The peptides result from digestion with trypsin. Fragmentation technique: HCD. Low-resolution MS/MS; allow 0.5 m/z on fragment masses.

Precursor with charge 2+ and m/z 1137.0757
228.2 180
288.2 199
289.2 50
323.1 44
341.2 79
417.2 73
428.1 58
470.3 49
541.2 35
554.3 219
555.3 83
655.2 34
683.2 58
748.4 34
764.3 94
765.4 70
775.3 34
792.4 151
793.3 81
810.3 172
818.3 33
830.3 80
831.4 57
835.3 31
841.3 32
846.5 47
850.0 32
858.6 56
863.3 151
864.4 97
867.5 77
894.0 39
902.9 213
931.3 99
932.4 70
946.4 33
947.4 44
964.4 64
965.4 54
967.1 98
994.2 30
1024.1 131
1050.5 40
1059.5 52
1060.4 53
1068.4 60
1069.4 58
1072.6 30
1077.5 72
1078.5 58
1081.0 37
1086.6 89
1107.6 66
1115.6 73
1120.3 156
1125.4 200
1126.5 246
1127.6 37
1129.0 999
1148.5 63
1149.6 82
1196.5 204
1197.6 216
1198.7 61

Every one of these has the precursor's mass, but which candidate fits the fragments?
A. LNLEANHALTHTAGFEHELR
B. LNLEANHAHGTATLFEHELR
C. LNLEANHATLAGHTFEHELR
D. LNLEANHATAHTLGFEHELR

Candidate C.

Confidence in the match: 0.99
Peak assignments:
1129.0 → precursor-NH3++
554.3 → y4
902.9 → y16++
1196.5 → y10
1125.4 → y9
288.2 → y2
228.2 → b2
810.3 → y14++
863.3 → b8
792.4 → b7
931.3 → y7
967.1 → y17++
864.4 → b8 iso1
764.3 → a7
555.3 → y4 iso1
793.3 → b7 iso1
830.3 → y6
341.2 → b3
417.2 → y3
1077.5 → b10
932.4 → y7 iso1
1107.6 → y9-H2O
964.4 → b9
1148.5 → b11
1068.4 → y8
1078.5 → b10 iso1
683.2 → y5
1060.4 → b10-NH3
1059.5 → b10-H2O
470.3 → b4
846.5 → b8-NH3
947.4 → b9-NH3
323.1 → b3-H2O
1050.5 → y8-H2O
541.2 → b5
775.3 → b7-NH3
946.4 → b9-H2O
835.3 → a8